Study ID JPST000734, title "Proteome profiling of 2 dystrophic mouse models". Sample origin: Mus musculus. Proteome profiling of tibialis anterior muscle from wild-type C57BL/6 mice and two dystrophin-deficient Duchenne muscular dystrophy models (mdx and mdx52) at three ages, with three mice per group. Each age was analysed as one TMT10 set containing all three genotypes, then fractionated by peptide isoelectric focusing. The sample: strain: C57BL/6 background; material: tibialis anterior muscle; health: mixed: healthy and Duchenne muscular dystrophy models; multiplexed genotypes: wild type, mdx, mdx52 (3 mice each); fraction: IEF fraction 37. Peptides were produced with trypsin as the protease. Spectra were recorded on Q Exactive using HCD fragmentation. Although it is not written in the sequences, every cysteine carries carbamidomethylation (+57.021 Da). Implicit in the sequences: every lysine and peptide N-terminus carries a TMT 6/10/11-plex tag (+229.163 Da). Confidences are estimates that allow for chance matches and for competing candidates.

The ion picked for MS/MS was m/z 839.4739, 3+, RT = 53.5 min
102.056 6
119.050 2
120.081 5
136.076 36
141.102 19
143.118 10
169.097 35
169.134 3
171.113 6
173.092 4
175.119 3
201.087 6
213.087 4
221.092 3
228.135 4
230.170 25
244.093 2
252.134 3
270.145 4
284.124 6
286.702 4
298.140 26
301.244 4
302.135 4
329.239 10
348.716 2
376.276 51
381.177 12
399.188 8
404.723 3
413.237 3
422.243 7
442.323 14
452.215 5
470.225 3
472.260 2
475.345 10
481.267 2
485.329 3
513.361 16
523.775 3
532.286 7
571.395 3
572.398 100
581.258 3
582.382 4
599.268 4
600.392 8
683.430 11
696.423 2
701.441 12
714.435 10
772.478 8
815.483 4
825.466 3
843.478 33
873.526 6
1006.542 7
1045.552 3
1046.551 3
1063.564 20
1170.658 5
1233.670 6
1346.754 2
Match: VLASNEYGIGLPAETAEPVK (99%)
Calculated monoisotopic mass: 2515.3940 Da
Explained intensity: 87%
Bonds covered: 16 of 19
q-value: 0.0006
Source protein: Titin (Ttn, A2ASS6)
Protein positions: 27061-27080
Peaks accounted for:
m/z 102.056: imm. E
m/z 136.076: imm. Y
m/z 141.102: int(PA-28)
m/z 143.118: int(GI-28)
m/z 169.097: int(PA)
m/z 171.113: int(GI)
m/z 173.092: int(TA)
m/z 201.087: int(AE)
m/z 221.092: int(YG)
m/z 228.135: int(GIG)
m/z 230.170: whole tag
m/z 244.093: int(NE)
m/z 284.124: int(AET-18)
m/z 286.702: y3^2+
m/z 298.140: int(PAE)
m/z 301.244: a1
m/z 302.135: int(AET)
m/z 329.239: b1
m/z 376.276: y1
m/z 399.188: int(PAET)
m/z 442.323: b2
m/z 470.225: int(PAETA)
m/z 475.345: y2
m/z 513.361: b3
m/z 572.398: y3
m/z 582.382: b4-18
m/z 599.268: int(PAETAE)
m/z 600.392: b4
m/z 683.430: y4-18
m/z 696.423: b5-18
m/z 701.441: y4
m/z 714.435: b5
m/z 772.478: y5
m/z 815.483: a6
m/z 825.466: b6-18
m/z 843.478: b6
m/z 873.526: y6
m/z 1006.542: b7
m/z 1045.552: b8-18
m/z 1046.551: b8-18 M+1
m/z 1063.564: b8
m/z 1170.658: y9
m/z 1233.670: b10
m/z 1346.754: b11